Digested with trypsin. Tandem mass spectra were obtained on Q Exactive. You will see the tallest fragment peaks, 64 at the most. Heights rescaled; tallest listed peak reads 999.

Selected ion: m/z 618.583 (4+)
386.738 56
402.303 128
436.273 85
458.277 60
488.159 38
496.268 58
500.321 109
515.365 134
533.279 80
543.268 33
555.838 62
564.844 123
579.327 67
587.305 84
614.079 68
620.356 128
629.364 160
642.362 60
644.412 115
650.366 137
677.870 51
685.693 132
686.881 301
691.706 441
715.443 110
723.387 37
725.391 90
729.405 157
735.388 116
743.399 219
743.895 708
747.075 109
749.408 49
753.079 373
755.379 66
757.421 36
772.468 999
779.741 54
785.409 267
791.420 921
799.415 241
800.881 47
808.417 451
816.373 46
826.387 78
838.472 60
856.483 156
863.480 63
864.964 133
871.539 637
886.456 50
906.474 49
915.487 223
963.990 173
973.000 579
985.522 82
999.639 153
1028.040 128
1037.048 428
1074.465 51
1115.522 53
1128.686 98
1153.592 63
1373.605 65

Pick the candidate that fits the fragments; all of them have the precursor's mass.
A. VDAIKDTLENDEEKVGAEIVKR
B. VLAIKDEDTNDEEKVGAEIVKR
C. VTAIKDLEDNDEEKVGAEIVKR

A, peptide VDAIKDTLENDEEKVGAEIVKR. b and y ions matched to peaks: 28 for A, 18 for B and 18 for C.

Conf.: secure, 99%
Peaks accounted for:
* 386.738 = y7++
* 436.273 = y8++
* 496.268 = y13+++
* 500.321 = y9++
* 515.365 = y4
* 555.838 = y10-H2O++
* 564.844 = y10++
* 614.079 = precursor-H2O++++
* 620.356 = y11-H2O++
* 629.364 = y11++
* 644.412 = y5
* 677.870 = y12-H2O++
* 686.881 = y12++
* 691.706 = y18+++
* 715.443 = y6
* 725.391 = b7-H2O
* 729.405 = y19+++
* 735.388 = y13-NH3++
* 743.399 = b7
* 743.895 = y13++
* 753.079 = y20+++
* 772.468 = y7
* 791.420 = y21+++
* 799.415 = y14-H2O++
* 800.881 = b14++
* 808.417 = y14++
* 838.472 = b8-H2O
* 856.483 = b8
* 864.964 = y15++
* 871.539 = y8
* 906.474 = y16-H2O++
* 915.487 = y16++
* 963.990 = y17-H2O++
* 973.000 = y17++
* 985.522 = b9
* 999.639 = y9
* 1028.040 = y18-H2O++
* 1037.048 = y18++
* 1128.686 = y10